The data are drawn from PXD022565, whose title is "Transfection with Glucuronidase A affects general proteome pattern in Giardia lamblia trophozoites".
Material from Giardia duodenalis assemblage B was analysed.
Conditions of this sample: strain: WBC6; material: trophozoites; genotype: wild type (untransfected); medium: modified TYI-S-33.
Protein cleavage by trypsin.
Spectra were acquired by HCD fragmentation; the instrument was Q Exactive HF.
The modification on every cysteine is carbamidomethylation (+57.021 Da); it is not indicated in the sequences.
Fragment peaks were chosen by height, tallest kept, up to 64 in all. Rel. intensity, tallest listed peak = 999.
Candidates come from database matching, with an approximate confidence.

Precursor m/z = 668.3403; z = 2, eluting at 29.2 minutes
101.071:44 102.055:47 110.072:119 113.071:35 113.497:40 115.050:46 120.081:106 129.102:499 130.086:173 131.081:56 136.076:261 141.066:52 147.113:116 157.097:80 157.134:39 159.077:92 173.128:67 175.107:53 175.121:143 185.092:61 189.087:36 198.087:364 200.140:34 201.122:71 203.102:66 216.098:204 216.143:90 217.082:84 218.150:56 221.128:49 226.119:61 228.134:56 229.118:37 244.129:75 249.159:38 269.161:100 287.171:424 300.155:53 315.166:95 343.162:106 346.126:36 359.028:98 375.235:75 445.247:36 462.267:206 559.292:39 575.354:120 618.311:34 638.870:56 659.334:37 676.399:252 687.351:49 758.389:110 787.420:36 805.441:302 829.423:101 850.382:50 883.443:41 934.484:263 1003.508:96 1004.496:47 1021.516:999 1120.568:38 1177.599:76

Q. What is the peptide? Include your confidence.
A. ASGVSEETISSLR
Confidence: 0.99

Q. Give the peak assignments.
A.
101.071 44 none
102.055 47 immonium E
110.072 119 none
113.071 35 none
113.497 40 none
115.050 46 none
120.081 106 none
129.102 499 internal GV-CO
130.086 173 none
131.081 56 a2
136.076 261 none
141.066 52 b2-H2O
147.113 116 none
157.097 80 internal GV
157.134 39 none
159.077 92 b2
173.128 67 internal IS-CO
175.107 53 none
175.121 143 y1
185.092 61 none
189.087 36 internal SE-CO
198.087 364 b3-H2O
200.140 34 none
201.122 71 internal IS
203.102 66 none
216.098 204 b3
216.143 90 none
217.082 84 internal SE
218.150 56 none
221.128 49 none
226.119 61 internal SGV-H2O
228.134 56 none
229.118 37 none
244.129 75 internal SGV
249.159 38 none
269.161 100 none
287.171 424 a4
300.155 53 none
315.166 95 b4
343.162 106 none
346.126 36 internal SEE
359.028 98 none
375.235 75 y3
445.247 36 none
462.267 206 y4
559.292 39 none
575.354 120 y5
618.311 34 none
638.870 56 none
659.334 37 p-H2O^2
676.399 252 y6
687.351 49 none
758.389 110 none
787.420 36 none
805.441 302 y7
829.423 101 none
850.382 50 none
883.443 41 none
934.484 263 y8
1003.508 96 y9-H2O
1004.496 47 y9-NH3
1021.516 999 y9
1120.568 38 none
1177.599 76 y11

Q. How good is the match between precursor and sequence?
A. The calculated m/z equals 668.3412; accordingly, the error equals -1.3 ppm.

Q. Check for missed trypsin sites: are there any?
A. Count: 0.

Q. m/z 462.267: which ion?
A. The peak at m/z 462.267 comes from y4, that is, the last 4 residues (SSLR), charge 1+.

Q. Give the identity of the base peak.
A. That's y9 at m/z 1021.516, in other words the last 9 residues (SEETISSLR), charge 1+.